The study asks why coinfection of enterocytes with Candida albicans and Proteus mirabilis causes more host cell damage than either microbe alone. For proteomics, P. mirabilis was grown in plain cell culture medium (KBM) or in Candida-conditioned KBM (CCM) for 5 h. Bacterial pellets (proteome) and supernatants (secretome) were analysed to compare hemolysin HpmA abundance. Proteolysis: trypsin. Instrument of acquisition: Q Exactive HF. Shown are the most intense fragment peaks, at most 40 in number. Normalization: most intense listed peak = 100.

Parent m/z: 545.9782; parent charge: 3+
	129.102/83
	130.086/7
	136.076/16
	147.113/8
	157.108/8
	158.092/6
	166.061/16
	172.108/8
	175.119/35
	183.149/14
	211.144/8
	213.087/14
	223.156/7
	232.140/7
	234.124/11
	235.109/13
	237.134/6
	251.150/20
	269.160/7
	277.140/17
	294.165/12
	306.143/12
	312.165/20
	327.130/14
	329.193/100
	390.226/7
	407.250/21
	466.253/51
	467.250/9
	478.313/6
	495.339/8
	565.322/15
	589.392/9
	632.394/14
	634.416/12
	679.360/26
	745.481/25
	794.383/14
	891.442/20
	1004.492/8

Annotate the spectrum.
y1-H2O (157.108), y1-NH3 (158.092), y1 (175.119), int. PL-CO (183.149), int. PL (211.144), int. PD (213.087), a2 (223.156), y2 (232.140), int. VH (237.134), b2 (251.150), int. HR (294.165), y3-NH3 (312.165), int. PDN (327.130), y3 (329.193), b3-NH3 (390.226), b3 (407.250), y4 (466.253), int. RPLK (495.339), y5 (565.322), y6 (679.360), b6 (745.481), y7 (794.383), y8 (891.442)

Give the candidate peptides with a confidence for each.
IHRPLKPDNVHPGR
Est. probability: 99%

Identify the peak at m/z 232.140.
m/z 232.140 is identified as y2, representing the last 2 residues (GR), charge 1+.

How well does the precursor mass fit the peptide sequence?
Referenced to the computed m/z of 545.9779, the error is +0.6 ppm.